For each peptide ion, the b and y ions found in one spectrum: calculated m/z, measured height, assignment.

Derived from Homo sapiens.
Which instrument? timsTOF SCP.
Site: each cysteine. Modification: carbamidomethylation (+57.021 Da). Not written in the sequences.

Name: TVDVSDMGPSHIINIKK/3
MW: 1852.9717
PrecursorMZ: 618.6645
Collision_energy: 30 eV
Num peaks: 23
275.208 46 y2+
316.150 61 b3+
388.292 51 y3+
415.219 56 b4+
502.251 31 b5+
502.335 39 y4+
525.327 72 y9++
553.838 62 y10++
615.419 35 y5+
617.278 45 b6+
619.358 45 y11++
620.287 71 b12++
676.871 56 y12++
720.387 80 y13++
728.503 47 y6+
733.851 76 b14++
769.922 51 y14++
827.435 100 y15++
865.562 22 y7+
876.969 84 y16++
1049.647 37 y9+
1106.668 53 y10+
1237.708 36 y11+

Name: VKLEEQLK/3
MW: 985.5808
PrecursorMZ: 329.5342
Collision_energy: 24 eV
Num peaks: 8
260.197 52 y2+
341.255 73 b3+
388.255 100 y3+
444.263 59 y7++
470.297 56 b4+
517.298 86 y4+
646.341 91 y5+
759.425 43 y6+

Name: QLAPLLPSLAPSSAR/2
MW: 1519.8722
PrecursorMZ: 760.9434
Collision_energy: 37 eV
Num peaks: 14
242.150 78 b2+
313.187 61 b3+
517.273 64 y5+
523.324 56 b5+
588.310 36 y6+
636.408 100 b6+
701.394 35 y7+
733.461 56 b7+
788.426 35 y8+
820.493 65 b8+
885.479 91 y9+
998.563 37 y10+
1208.700 39 y12+
1279.737 54 y13+

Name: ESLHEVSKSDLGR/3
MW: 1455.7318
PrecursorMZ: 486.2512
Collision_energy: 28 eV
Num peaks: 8
274.145 91 y5++
345.224 100 y3+
460.251 54 y4+
495.764 95 y9++
547.283 61 y5+
564.294 88 y10++
596.267 47 b5+
675.378 56 y6+

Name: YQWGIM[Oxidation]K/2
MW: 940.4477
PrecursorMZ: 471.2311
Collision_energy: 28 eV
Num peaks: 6
292.129 77 b2+
407.232 63 y3+
464.254 67 y4+
535.230 100 b4+
650.333 48 y5+
778.392 40 y6+

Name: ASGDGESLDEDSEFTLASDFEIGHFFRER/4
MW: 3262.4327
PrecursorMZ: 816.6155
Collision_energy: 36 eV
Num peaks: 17
474.744 67 y7++
517.189 29 b6+
604.221 44 b7+
669.341 45 y10++
717.305 27 b8+
726.855 43 y11++
770.371 67 y12++
805.889 90 y13++
832.332 10 b9+
862.431 100 y14++
912.955 43 y15++
961.375 29 b10+
986.489 39 y16++
1076.401 38 b11+
1163.433 33 b12+
1274.075 24 y21++
1292.476 41 b13+

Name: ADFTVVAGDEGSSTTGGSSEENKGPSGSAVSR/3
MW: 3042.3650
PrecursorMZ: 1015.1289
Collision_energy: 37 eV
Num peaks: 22
334.140 67 b3+
361.219 82 y3+
435.187 67 b4+
534.256 68 b5+
633.324 68 b6+
704.361 64 b7+
746.355 7 y15++
761.383 27 b8+
774.866 100 y16++
803.377 84 y17++
853.901 58 y18++
876.410 36 b9+
904.424 44 y19++
1005.452 31 b10+
1019.967 88 y22++
1084.489 57 y23++
1142.002 51 y24++
1142.496 67 b24++
1170.513 36 y25++
1206.031 93 y26++
1255.566 80 y27++
1355.624 74 y29++

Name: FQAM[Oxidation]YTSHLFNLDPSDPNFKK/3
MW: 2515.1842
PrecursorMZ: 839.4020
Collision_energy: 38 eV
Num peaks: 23
275.208 54 y2+
276.134 37 b2+
347.171 65 b3+
466.745 80 y8++
491.708 46 b8++
494.207 45 b4+
524.259 51 y9++
548.250 47 b9++
633.372 62 y5+
637.822 54 y11++
657.270 25 b5+
767.899 46 y13++
792.861 25 b13++
835.431 17 y7+
836.428 50 y14++
932.484 26 y8+
1012.000 47 y17++
1047.510 30 y9+
1095.493 20 b9+
1121.036 58 y19++
1121.499 100 b19++
1242.561 18 b10+
1356.604 26 b11+

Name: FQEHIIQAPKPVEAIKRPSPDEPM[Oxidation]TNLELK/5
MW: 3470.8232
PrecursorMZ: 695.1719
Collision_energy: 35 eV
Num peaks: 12
328.164 60 b5++
389.239 74 y3+
432.728 100 y7++
481.255 51 y8++
502.324 29 y4+
542.236 70 b4+
645.354 36 b11++
717.414 82 y6+
768.404 53 b6+
864.450 34 y7+
961.502 54 y8+
967.500 42 b8+

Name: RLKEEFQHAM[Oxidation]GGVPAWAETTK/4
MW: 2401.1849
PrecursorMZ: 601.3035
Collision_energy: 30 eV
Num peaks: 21
248.160 15 y2+
264.169 5 b4++
349.208 5 y3+
368.187 65 y6++
452.232 70 y8++
466.253 54 b7++
478.251 80 y4+
527.330 46 b4+
549.288 57 y5+
570.301 92 b9++
643.819 37 b10++
672.330 75 b11++
700.841 83 b12++
735.367 66 y6+
736.354 53 y14++
750.375 53 b13++
806.404 100 y7+
834.420 96 b15++
903.457 28 y8+
1068.558 47 b8+
1343.652 5 b11+

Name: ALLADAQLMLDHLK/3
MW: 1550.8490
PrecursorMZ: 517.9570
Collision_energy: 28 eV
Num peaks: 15
298.213 45 b3+
369.250 75 b4+
397.256 73 y3+
499.279 37 y8++
512.283 63 y4+
534.797 81 y9++
592.311 87 y10++
625.367 65 y5+
627.829 60 y11++
683.372 27 b7+
684.371 100 y12++
756.407 65 y6+
869.491 68 y7+
997.550 23 y8+
1068.587 37 y9+